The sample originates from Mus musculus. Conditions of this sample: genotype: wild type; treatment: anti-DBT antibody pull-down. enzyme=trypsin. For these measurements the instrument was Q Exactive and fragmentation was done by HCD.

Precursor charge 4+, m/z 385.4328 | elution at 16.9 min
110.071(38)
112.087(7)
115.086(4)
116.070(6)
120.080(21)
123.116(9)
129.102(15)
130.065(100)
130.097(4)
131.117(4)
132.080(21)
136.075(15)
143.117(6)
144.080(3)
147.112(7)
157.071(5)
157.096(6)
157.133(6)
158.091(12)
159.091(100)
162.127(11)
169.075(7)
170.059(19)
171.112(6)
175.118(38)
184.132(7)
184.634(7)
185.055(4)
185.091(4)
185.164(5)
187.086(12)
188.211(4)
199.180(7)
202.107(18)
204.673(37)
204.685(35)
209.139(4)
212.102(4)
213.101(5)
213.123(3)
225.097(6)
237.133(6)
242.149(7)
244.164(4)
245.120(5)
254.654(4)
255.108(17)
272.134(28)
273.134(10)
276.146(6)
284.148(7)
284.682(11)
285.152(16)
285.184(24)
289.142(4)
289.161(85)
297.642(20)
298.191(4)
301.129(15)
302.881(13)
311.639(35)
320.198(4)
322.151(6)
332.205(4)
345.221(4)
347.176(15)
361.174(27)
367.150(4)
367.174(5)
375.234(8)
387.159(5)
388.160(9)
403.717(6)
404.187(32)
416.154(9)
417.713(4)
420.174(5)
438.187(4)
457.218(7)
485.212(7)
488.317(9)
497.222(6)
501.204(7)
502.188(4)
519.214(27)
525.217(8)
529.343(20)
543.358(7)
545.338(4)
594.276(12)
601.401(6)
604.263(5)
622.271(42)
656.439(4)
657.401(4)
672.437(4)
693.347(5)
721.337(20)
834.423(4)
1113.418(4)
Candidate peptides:
- PSHYHVLWDDNR: 99%
Calculated mass: 1537.7062 Da; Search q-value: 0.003; Protein match: Protein argonaute-2 (Ago2, Q8CJG0); Protein positions: 763-774; Measured neutral mass: 1537.702 Da; Order not fixed by the main ion series: P1-S2
Assignments: 110.07 = imm. H, 112.09 = imm. R-NH3, 136.08 = imm. Y, 157.10 = a2, 158.09 = y1-NH3, 159.09 = imm. W, 175.12 = y1, 185.09 = b2, 209.14 = int HV-CO, 225.10 = int SH, 237.13 = int HV, 272.13 = y2-NH3, 273.13 = int HY-CO, 289.16 = y2, 301.13 = int HY, 311.64 = b5++, 322.15 = b3, 361.17 = b6++, 387.16 = y3-NH3, 388.16 = int SHY, 404.19 = y3, 417.71 = b7++, 438.19 = int HYH, 457.22 = a4, 485.21 = b4, 501.20 = y4-H2O, 502.19 = y4-NH3, 519.21 = y4, 525.22 = int SHYH, 594.28 = a5, 604.26 = b5-H2O, 622.27 = b5, 693.35 = a6, 721.34 = b6, 834.42 = b7